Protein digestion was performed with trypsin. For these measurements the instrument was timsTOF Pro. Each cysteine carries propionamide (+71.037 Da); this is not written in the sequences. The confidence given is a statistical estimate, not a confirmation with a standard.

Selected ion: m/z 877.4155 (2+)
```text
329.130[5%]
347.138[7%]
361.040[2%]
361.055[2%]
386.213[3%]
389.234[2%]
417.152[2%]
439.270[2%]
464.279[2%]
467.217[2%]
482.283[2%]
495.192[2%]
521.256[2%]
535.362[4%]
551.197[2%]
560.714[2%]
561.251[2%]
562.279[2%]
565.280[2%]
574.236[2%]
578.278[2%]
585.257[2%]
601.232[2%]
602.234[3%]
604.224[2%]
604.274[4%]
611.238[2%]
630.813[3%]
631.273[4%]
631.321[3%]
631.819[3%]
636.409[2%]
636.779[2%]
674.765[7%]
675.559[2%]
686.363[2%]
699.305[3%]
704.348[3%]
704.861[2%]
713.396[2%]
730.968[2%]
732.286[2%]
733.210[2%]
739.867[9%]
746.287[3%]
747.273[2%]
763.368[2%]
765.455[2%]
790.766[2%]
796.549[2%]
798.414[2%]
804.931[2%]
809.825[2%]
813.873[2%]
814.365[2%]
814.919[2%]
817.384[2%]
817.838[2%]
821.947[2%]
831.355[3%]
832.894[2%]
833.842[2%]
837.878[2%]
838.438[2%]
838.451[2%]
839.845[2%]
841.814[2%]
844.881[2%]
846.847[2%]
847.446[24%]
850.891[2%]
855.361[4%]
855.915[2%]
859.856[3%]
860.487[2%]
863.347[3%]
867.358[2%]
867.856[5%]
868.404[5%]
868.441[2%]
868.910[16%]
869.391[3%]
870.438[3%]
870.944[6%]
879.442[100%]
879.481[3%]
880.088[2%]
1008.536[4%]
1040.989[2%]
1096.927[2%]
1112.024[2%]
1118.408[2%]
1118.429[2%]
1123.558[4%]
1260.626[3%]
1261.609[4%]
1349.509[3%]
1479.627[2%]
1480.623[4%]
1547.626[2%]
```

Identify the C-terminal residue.
Lysine, symbol K.

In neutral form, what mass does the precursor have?
(m/z − 1.00728) × 2 = 1752.816 Da.

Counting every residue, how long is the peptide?
14 residues.

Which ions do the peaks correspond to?
868.910: precursor-NH3++ | 739.867: y12++ | 674.765: b11-H2O++ | 347.138: b3+ | 868.404: precursor-H2O++ | 329.130: b3-H2O+ | 1123.558: y9+ | 1008.536: y8+ | 631.273: b5+ | 535.362: y4+ | 746.287: b6+ | 1260.626: y10+ | 631.819: y10++ 2nd isotope | 631.321: y10++ isotope | 704.348: y11++ | 1349.509: b11-NH3+ | 630.813: y10++ | 562.279: y9++ | 601.232: b10-H2O++ | 765.455: y6+ | 495.192: b8++ | 1479.627: b12+ | 1118.429: b9+ | 551.197: b9-NH3++ | 636.409: y5+

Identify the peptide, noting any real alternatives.
CTAFHDNEETFLKK
Confidence: confident, 99%